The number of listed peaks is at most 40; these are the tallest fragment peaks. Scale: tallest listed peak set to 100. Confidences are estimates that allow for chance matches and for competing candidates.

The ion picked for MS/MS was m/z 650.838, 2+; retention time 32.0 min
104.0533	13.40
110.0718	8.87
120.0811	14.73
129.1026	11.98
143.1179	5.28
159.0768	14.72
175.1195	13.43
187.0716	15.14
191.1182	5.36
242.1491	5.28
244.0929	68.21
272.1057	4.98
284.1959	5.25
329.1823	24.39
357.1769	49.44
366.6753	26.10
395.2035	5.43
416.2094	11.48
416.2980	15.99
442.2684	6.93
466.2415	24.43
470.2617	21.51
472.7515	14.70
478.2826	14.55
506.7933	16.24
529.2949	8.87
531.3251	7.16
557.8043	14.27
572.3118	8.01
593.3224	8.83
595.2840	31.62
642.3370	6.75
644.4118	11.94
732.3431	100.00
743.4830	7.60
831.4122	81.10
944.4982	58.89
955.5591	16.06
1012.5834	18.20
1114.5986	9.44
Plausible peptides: {"DAGLLVHEAGYR": 0.99}
Modifications: none; Molecular formula: C57H89N17O18; Matched intensity: 78%; Cleavages seen: 10 of 11; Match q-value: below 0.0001; Observed mass: 1299.661 Da
Fragment assignments:
| m/z | ion |
|---|---|
| 110.0718 | immonium H |
| 159.0768 | a2 |
| 175.1195 | y1 |
| 187.0716 | b2 |
| 242.1491 | int AGL |
| 244.0929 | b3 |
| 284.1959 | int GLL |
| 329.1823 | a4 |
| 357.1769 | b4 |
| 366.6753 | y6++ |
| 395.2035 | y3 |
| 416.2094 | y7++ |
| 442.2684 | a5 |
| 466.2415 | y4 |
| 470.2617 | b5 |
| 472.7515 | y8++ |
| 529.2949 | y9++ |
| 557.8043 | y10++ |
| 593.3224 | y11++ |
| 595.2840 | y5 |
| 732.3431 | y6 |
| 831.4122 | y7 |
| 944.4982 | y8 |
| 1114.5986 | y10 |
Looks chimeric with: GTMGPDVIDIRK [z=2] - y3 416.2980, y4 531.3251, y5 644.4118, y6 743.4830, y8 955.5591, y9 1012.5834

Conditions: The biological source of the sample is Burkholderia sp. H5.7(2011). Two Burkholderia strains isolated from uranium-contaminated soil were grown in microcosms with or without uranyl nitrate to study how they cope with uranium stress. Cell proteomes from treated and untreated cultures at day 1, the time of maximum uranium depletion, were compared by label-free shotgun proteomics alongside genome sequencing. Recorded for this sample: strain: SRS-46; genome: SAMN08567954; material: cells; treatment: untreated (no uranium); dose: 0 µM uranium; time: 1 day; medium: 4 M medium with 0.04% yeast extract. Digestion was done with trypsin. The mass spectrometer was Q Exactive.